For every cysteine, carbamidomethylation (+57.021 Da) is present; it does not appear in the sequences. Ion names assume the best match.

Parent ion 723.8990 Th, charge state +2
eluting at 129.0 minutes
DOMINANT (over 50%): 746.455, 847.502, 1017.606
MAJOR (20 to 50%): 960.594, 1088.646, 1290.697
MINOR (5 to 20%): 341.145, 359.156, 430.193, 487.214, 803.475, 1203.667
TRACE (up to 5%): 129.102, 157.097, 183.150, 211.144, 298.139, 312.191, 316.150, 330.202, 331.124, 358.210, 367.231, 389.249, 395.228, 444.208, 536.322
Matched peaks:
389.249  y3
536.322  y4
746.455  y6
847.502  y7
960.594  y8
1017.606  y9
1088.646  y10
1203.667  y11
1290.697  y12
157.097  b1
359.156  b3
430.193  b4
487.214  b5
341.145  b3-H2O
129.102  a1
183.150  internal-PL-CO
211.144  internal-PL
312.191  internal-ITP
331.124  internal-SDAG
358.210  internal-PLF
Leading candidate: (+43.01)-LSDAGITPLFLTR
Estimated confidence: 0.85
Close rivals: none of these (0.15)
Modifications: carbamylation on the N-terminus
Calculated mass: 1445.7878 Da
Precursor error: -3.0 ppm
Matched intensity: 93%
Bonds covered: 9 of 12
Organism: Homo sapiens
Residues the ladder does not order: P8-L9, L11-R13

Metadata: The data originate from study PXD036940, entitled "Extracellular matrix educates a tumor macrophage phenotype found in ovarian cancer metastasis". This sample is of Homo sapiens origin. Sample details: clinical group: ovarian cancer metastasis; extract: ECM enrichment, urea solubilization, trypsin digest. Proteins were cut into peptides with trypsin. What were the spectra measured on? Q Exactive.